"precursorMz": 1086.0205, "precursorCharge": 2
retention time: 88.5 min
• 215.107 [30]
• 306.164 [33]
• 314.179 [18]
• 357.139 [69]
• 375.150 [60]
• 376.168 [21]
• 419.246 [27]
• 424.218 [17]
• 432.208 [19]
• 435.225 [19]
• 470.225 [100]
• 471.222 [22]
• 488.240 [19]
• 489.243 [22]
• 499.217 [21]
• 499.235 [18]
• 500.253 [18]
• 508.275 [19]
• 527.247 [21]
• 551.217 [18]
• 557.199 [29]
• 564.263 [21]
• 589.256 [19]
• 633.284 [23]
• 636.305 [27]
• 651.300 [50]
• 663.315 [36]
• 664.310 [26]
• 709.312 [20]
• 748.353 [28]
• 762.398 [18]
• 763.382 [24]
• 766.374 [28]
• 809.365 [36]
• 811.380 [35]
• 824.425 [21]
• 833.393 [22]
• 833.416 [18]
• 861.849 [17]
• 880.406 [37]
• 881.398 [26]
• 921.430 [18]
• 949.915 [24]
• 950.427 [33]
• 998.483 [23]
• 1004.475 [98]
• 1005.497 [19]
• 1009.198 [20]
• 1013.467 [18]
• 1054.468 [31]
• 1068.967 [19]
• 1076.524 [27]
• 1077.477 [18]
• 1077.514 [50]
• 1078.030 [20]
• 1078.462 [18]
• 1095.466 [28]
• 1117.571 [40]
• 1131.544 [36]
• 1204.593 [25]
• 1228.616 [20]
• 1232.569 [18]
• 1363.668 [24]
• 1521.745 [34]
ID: GTDTIYGTASSLGNAVDELMR - very strong
PTMs: none
Chemical formula: C90H147N25O35S
Calculated monoisotopic mass: 2170.0212 Da
Error: +2.4 ppm
Intensity explained: 45%
Bonds covered: 12 of 20
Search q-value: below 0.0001
Measured neutral mass: 2170.026 Da
Identified fragments: 306.164 -> y2; 419.246 -> y3; 663.315 -> y5; 833.416 -> y7; 1004.475 -> y9; 1117.571 -> y10; 1204.593 -> y11; 375.150 -> b4; 488.240 -> b5; 651.300 -> b6; 809.365 -> b8; 880.406 -> b9; 1054.468 -> b11; 833.393 -> y16-H2O^2+; 998.483 -> y19-NH3^2+; 357.139 -> b4-H2O; 470.225 -> b5-H2O; 633.284 -> b6-H2O; 1077.514 -> precursor-NH3^2+; 435.225 -> internal-TIYG

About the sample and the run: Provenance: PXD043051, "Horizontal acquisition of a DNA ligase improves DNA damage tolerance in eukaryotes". Source organism: Adineta vaga. The enzyme used for digestion was trypsin. Data were collected on timsTOF Pro.